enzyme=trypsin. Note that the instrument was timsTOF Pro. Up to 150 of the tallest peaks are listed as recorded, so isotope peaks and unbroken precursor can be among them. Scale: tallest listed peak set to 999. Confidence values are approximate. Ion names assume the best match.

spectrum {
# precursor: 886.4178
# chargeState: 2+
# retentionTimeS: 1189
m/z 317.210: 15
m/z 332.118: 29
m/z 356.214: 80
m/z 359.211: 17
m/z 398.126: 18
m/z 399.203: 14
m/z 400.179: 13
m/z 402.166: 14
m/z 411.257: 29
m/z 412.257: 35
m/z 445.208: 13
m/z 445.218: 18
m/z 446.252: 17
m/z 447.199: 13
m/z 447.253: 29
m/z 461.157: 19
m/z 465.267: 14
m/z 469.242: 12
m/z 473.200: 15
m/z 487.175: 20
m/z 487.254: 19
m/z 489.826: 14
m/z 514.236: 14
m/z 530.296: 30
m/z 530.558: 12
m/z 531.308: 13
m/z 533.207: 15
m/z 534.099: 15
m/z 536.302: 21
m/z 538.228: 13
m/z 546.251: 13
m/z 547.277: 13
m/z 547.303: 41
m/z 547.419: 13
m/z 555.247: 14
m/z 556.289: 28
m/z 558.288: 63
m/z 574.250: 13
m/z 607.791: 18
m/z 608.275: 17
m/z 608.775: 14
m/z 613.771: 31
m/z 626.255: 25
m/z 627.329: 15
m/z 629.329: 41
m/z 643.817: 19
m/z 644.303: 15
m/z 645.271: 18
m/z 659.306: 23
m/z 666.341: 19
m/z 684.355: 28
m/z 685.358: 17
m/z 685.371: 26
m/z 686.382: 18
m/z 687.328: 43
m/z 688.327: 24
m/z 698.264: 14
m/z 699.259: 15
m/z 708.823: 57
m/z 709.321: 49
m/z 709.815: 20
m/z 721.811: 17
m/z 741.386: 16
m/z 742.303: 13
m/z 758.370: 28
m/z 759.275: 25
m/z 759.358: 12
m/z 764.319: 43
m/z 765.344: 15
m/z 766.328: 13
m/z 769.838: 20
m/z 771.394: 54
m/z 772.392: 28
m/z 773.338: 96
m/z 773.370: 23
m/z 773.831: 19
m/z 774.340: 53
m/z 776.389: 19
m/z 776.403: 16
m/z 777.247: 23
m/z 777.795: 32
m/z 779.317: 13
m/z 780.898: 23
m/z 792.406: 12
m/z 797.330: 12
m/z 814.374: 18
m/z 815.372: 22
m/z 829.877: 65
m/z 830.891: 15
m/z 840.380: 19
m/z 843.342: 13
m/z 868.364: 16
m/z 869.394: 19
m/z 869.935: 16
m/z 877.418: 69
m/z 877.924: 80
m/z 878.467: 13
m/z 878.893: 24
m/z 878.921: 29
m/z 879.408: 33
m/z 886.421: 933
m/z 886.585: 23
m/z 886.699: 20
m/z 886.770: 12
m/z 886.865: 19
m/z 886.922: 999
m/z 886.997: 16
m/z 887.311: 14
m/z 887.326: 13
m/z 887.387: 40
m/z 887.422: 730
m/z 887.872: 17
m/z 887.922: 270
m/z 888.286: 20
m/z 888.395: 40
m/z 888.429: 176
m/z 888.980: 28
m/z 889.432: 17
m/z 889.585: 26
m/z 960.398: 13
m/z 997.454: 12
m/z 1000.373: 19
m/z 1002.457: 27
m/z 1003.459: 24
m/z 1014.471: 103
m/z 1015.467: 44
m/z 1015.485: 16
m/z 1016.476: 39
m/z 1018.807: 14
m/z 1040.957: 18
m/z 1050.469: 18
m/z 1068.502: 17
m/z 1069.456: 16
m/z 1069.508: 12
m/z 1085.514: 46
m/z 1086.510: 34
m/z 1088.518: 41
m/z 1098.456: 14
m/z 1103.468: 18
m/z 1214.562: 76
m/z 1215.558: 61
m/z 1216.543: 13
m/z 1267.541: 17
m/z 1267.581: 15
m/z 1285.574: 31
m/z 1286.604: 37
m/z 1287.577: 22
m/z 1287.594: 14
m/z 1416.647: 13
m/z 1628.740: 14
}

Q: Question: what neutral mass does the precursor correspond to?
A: 1770.821 Da, from (m/z − 1.00728) × 2.

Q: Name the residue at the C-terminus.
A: K, lysine.

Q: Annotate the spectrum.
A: 317.210 = y3; 446.252 = y4; 547.303 = y5; 684.355 = y6; 771.394 = y7; 1014.471 = y9; 1085.514 = y10; 1214.562 = y11; 607.791 = y11++; 1285.574 = y12; 1416.647 = y13; 708.823 = y13++; 773.338 = y14++; 829.877 = y15++; 356.214 = b3; 487.254 = b4; 558.288 = b5; 687.328 = b6; 758.370 = b7; 666.341 = y6-H2O; 997.454 = y9-NH3; 1068.502 = y10-NH3; 1267.581 = y12-H2O; 764.319 = y14-H2O++; 469.242 = b4-H2O; 869.394 = b8-NH3; 530.296 = a5; 877.418 = prec-H2O++; 886.421 = prec++; 400.179 = int AEAQ; 445.208 = int LEMA; 685.358 = y6 13C; 688.327 = b6 13C; 709.321 = y13++ 13C; 772.392 = y7 13C; 877.924 = prec-H2O++ 13C; 1015.467 = y9 13C; 1016.476 = y9 13C2; 1069.508 = y10-NH3 13C; 1086.510 = y10 13C; 1215.558 = y11 13C

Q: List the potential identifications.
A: LLEMAEAQDSHTEVAK [0.99]

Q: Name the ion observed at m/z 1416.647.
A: Ion y13 is the peak at m/z 1416.647: the last 13 residues (MAEAQDSHTEVAK), charge 1+.

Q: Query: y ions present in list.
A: y3, y4, y5, y6, y7, y9, y10, y11, y12, y13, y14 and y15.

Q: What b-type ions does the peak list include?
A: b3, b4, b5, b6 and b7.

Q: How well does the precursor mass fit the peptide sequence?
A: Taking 886.4302 as the calculated m/z, the error equals -14.0 ppm.